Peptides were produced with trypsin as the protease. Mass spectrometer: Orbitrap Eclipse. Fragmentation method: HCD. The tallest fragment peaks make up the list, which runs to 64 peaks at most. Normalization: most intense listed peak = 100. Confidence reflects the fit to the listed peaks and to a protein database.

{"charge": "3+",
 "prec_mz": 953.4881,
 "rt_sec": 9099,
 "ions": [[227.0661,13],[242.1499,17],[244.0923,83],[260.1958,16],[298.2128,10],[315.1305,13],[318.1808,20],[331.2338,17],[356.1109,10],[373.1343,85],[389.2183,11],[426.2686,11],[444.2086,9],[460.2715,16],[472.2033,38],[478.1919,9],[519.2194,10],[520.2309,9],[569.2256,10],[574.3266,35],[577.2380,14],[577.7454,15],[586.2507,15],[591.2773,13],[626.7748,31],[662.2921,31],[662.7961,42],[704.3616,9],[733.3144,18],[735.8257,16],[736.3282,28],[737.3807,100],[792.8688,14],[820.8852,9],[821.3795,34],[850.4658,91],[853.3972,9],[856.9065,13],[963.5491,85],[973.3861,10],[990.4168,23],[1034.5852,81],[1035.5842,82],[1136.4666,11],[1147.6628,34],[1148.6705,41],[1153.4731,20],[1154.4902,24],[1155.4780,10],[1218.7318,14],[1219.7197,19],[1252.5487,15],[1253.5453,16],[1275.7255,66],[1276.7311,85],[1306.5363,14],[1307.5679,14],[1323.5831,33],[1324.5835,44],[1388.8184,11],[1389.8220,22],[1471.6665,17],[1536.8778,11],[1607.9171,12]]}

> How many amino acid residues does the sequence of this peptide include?
25 residues long.

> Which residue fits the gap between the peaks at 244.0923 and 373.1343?
The peaks are 129.0420 apart, matching glutamate (E) with residue mass 129.0426.

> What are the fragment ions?
260.1958: y2
331.2338: y3
460.2715: y4
574.3266: y5
737.3807: y6
850.4658: y7
963.5491: y8
1034.5852: y9
1147.6628: y10
1275.7255: y12
1388.8184: y13
244.0923: b2
373.1343: b3
472.2033: b4
586.2507: b5
733.3144: b6
990.4168: b8
1153.4731: b9
1252.5487: b10
1323.5831: b11
227.0661: b2-NH3
356.1109: b3-NH3
569.2256: b5-NH3
973.3861: b8-NH3
1136.4666: b9-NH3
444.2086: a4
242.1499: internal LGA
298.2128: internal LAL
315.1305: internal NEA
318.1808: internal VAF
389.2183: internal AFLG
478.1919: internal YNEA
519.2194: internal NFQE
1035.5842: y9 M+1
1148.6705: y10 M+1
1253.5453: b10 M+1
1276.7311: y12 M+1
1324.5835: b11 M+1

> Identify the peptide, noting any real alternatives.
DQEVNFQEYVAFLGALALIYNEALK
ID confidence: almost certain

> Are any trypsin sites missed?
There are none.

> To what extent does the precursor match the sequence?
The expected m/z is 953.4919, making the error -4.0 ppm.

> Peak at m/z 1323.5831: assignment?
m/z 1323.5831 corresponds to b11, i.e. the first 11 residues (DQEVNFQEYVA), charge 1+.

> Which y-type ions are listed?
y2, y3, y4, y5, y6, y7, y8, y9, y10, y12 and y13.